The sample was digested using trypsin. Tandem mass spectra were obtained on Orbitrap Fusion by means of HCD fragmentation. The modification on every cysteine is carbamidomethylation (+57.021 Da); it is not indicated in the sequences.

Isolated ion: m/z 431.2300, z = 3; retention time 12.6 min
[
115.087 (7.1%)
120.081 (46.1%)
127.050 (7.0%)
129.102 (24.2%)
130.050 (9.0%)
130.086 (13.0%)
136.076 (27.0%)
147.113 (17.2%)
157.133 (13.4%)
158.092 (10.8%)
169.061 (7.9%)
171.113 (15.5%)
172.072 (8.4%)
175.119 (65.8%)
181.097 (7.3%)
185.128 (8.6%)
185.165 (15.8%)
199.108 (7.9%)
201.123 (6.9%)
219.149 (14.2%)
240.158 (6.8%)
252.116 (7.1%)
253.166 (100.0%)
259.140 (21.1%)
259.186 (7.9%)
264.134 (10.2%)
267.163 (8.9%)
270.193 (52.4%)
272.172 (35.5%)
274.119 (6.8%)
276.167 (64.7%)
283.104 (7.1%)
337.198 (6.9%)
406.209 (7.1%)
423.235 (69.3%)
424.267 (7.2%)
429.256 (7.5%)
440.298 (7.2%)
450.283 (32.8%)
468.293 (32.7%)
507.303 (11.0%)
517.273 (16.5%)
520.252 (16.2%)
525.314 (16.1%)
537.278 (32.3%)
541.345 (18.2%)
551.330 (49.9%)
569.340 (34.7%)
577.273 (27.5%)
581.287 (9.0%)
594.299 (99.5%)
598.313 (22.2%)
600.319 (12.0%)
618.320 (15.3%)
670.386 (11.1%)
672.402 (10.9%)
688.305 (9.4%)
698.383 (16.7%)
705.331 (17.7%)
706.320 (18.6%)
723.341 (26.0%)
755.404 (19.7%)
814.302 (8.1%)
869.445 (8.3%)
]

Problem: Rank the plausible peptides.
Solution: LRPTTEGNFTR
Conf.: near certain

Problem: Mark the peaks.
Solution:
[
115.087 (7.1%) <none>
120.081 (46.1%) <immonium F>
127.050 (7.0%) <none>
129.102 (24.2%) <none>
130.050 (9.0%) <none>
130.086 (13.0%) <none>
136.076 (27.0%) <none>
147.113 (17.2%) <none>
157.133 (13.4%) <none>
158.092 (10.8%) <y1-NH3>
169.061 (7.9%) <none>
171.113 (15.5%) <internal PT-CO>
172.072 (8.4%) <internal GN>
175.119 (65.8%) <y1>
181.097 (7.3%) <internal PT-H2O>
185.128 (8.6%) <none>
185.165 (15.8%) <none>
199.108 (7.9%) <internal PT>
201.123 (6.9%) <none>
219.149 (14.2%) <none>
240.158 (6.8%) <none>
252.116 (7.1%) <none>
253.166 (100.0%) <b2-NH3>
259.140 (21.1%) <y2-NH3>
259.186 (7.9%) <none>
264.134 (10.2%) <none>
267.163 (8.9%) <none>
270.193 (52.4%) <b2>
272.172 (35.5%) <none>
274.119 (6.8%) <none>
276.167 (64.7%) <y2>
283.104 (7.1%) <none>
337.198 (6.9%) <none>
406.209 (7.1%) <y3-NH3>
423.235 (69.3%) <y3>
424.267 (7.2%) <none>
429.256 (7.5%) <none>
440.298 (7.2%) <a4>
450.283 (32.8%) <b4-H2O>
468.293 (32.7%) <b4>
507.303 (11.0%) <none>
517.273 (16.5%) <none>
520.252 (16.2%) <y4-NH3>
525.314 (16.1%) <none>
537.278 (32.3%) <y4>
541.345 (18.2%) <a5>
551.330 (49.9%) <b5-H2O>
569.340 (34.7%) <b5>
577.273 (27.5%) <y5-NH3>
581.287 (9.0%) <y10-NH3++>
594.299 (99.5%) <y5>
598.313 (22.2%) <none>
600.319 (12.0%) <none>
618.320 (15.3%) <none>
670.386 (11.1%) <a6>
672.402 (10.9%) <none>
688.305 (9.4%) <none>
698.383 (16.7%) <b6>
705.331 (17.7%) <y6-H2O>
706.320 (18.6%) <y6-NH3>
723.341 (26.0%) <y6>
755.404 (19.7%) <b7>
814.302 (8.1%) <none>
869.445 (8.3%) <b8>
]

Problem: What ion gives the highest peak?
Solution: m/z 253.166 is b2-NH3: the first 2 residues (LR), charge 1+ after loss of ammonia.

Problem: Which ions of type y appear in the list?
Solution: y1, y2, y3, y4, y5 and y6.

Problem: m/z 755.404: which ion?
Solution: m/z: 755.404 | Ion: b7 | Description: the first 7 residues (LRPTTEG), charge 1+

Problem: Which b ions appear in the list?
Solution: b2, b4, b5, b6, b7 and b8.